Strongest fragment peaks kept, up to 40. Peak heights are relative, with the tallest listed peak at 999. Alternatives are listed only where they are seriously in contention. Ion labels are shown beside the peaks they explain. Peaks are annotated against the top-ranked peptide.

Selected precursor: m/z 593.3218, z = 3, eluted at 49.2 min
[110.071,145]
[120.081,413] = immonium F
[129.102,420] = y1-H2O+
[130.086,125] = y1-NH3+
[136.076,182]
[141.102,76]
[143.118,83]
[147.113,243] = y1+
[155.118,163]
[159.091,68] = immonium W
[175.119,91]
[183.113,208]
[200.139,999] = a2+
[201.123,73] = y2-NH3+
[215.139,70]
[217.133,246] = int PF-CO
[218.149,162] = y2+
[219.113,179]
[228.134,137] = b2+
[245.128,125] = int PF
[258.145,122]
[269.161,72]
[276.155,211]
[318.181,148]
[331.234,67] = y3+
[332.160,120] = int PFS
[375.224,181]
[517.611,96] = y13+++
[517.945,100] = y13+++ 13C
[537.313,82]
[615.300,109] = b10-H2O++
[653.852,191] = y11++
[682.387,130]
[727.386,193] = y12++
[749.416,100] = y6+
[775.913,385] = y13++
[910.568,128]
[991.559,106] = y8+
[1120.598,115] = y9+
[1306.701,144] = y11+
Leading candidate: NLPFSVENKW[Dioxidation]SLLAK 85%
Molecular formula: C82H128N20O24; Share of listed intensity explained: 68%; Backbone bonds with an ion: 9 of 14; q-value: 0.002; Precursor neutral mass: 1776.944 Da

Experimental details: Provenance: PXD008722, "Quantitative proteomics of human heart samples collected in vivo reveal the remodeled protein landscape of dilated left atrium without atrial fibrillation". The sample is from Homo sapiens. Recorded for this sample: material: right atrium biopsy; clinical group: mitral valve regurgitation; fraction: 5. The peptides result from digestion with trypsin. Note that the data were acquired on Q Exactive with HCD fragmentation.